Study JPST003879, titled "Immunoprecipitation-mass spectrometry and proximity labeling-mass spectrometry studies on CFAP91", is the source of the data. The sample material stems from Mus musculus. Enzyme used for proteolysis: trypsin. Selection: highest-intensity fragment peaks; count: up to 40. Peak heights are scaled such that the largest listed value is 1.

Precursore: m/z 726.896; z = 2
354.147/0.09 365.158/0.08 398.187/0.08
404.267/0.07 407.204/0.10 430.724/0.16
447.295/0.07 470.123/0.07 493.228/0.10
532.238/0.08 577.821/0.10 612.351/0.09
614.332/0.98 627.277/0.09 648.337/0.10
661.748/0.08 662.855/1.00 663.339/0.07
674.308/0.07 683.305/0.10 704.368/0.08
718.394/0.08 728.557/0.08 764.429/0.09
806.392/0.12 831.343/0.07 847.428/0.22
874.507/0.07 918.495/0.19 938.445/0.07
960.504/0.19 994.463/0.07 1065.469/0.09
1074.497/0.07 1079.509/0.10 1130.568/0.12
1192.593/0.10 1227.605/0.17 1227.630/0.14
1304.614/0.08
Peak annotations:
764.429 y6
918.495 y8 +GP
1130.568 y10 +PD
1227.630 y11 +P
614.332 y11++
662.855 y12++ +P
718.394 precursor-NH3++
627.277 int PPDGPY
Sequence: KPPPDGPYVEVVR (90%)
Molecular formula: C67H105N17O19 | Explained intensity: 47% | Cleavages seen: 5 of 12 | Source protein: Glutathione S-transferase A4 (Gsta4, P24472) | Protein positions: 205-217 | Precursor neutral mass: 1451.777 Da | Residues the ladder does not order: P4-D5, G6-P7, Y8-R13